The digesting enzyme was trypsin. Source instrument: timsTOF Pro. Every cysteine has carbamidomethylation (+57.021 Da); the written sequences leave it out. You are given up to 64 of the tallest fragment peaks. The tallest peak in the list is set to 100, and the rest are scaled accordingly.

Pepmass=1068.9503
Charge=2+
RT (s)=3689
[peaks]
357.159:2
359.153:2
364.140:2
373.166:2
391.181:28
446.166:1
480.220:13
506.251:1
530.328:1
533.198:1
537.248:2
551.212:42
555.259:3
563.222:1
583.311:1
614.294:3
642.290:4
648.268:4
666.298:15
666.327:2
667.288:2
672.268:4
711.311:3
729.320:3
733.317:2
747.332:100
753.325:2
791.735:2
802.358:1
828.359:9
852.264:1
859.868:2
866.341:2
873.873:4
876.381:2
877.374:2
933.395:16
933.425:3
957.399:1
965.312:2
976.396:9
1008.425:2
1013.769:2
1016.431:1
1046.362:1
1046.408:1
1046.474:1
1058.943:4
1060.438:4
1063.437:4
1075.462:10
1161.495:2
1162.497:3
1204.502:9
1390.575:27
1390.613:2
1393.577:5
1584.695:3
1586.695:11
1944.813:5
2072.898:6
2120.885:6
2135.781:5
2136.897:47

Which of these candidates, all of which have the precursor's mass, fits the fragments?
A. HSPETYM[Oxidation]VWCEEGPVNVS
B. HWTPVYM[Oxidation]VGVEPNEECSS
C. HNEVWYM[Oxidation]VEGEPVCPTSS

Answer: C
The matched b and y ions number 1 for A, 2 for B and 16 for C.

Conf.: very high, 99%
Marked peaks: 357.159 is internal PVC, 373.166 is y4-H2O, 391.181 is y4, 446.166 is internal CPTS, 480.220 is b4, 533.198 is y5-H2O, 551.212 is y5, 555.259 is internal PVCPT, 642.290 is internal PVCPTS, 666.298 is b5, 729.320 is y7-H2O, 747.332 is y7, 873.873 is b14 2+, 876.381 is y8, 933.395 is y9, 976.396 is b7, 1016.431 is b17 2+, 1060.438 is parent-NH3 2+, 1075.462 is b8, 1161.495 is y11, 1204.502 is b9, 1390.575 is b11, 1586.695 is b13, 1944.813 is b16, 2136.897 is parent